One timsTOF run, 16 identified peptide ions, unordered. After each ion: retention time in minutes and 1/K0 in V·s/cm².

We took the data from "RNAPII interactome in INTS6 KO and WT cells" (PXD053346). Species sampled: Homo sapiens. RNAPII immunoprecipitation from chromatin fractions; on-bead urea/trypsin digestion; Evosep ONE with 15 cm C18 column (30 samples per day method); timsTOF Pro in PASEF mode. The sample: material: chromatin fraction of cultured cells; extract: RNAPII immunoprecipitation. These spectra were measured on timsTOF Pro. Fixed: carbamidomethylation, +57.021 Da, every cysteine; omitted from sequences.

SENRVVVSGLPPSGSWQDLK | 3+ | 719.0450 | 27.3 min | 0.846
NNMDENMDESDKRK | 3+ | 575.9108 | 6.6 min | 0.765
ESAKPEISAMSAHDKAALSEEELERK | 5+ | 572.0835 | 17.3 min | 0.843
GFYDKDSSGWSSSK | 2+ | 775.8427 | 15.5 min | 1.011
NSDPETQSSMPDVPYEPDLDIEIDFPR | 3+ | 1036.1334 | 41.9 min | 1.008
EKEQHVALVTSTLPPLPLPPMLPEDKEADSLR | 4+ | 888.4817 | 37.5 min | 0.952
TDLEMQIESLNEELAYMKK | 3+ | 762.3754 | 39.5 min | 0.964
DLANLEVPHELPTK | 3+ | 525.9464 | 26.9 min | 0.844
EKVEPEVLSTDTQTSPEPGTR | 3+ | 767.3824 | 17.5 min | 0.880
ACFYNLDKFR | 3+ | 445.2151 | 24.2 min | 0.764
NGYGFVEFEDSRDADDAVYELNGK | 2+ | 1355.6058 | 31.8 min | 1.274
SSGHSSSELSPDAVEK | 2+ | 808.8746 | 11.4 min | 1.001
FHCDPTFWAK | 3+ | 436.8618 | 22.3 min | 0.763
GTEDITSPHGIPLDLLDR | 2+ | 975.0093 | 33.1 min | 1.143
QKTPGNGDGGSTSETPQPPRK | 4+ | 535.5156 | 7.2 min | 0.814
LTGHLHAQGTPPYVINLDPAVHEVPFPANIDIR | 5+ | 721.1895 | 35.0 min | 1.005